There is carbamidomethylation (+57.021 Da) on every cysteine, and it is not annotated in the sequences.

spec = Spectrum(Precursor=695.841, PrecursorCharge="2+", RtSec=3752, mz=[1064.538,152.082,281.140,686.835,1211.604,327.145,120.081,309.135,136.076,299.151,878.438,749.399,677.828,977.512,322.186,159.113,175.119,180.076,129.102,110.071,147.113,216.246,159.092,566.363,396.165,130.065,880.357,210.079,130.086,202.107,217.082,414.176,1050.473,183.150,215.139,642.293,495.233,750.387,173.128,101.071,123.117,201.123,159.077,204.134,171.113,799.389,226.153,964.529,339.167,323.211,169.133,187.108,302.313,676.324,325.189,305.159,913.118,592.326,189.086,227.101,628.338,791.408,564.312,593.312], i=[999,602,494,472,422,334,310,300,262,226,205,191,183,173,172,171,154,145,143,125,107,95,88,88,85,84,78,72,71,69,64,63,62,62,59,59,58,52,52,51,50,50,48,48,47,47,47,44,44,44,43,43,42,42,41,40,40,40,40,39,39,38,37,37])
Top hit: [Acetyl]-HFSVEGQLEFR
Reliability: 85%
Calculated monoisotopic mass: 1389.6677 Da
Residues the ladder does not order: G6-Q7, L8-E9
Identified fragments: [(1064.538, "y9"), (152.082, "a1"), (686.835, "p-H2O++"), (1211.604, "y10"), (327.145, "b2"), (120.081, "Imm-F"), (309.135, "b2-H2O"), (299.151, "a2"), (878.438, "y7"), (749.399, "y6"), (977.512, "y8"), (322.186, "y2"), (159.113, "internal-SV-CO"), (175.119, "y1"), (180.076, "b1"), (110.071, "Imm-H"), (396.165, "b3-H2O"), (414.176, "b3"), (642.293, "b5"), (495.233, "b4-H2O"), (101.071, "Imm-Q"), (187.108, "internal-SV"), (305.159, "y2-NH3"), (564.312, "y4")]

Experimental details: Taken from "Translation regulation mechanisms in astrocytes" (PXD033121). Sample: Mus musculus. The proteins were cleaved with trypsin. Instrument = Q Exactive HF; fragmentation = HCD.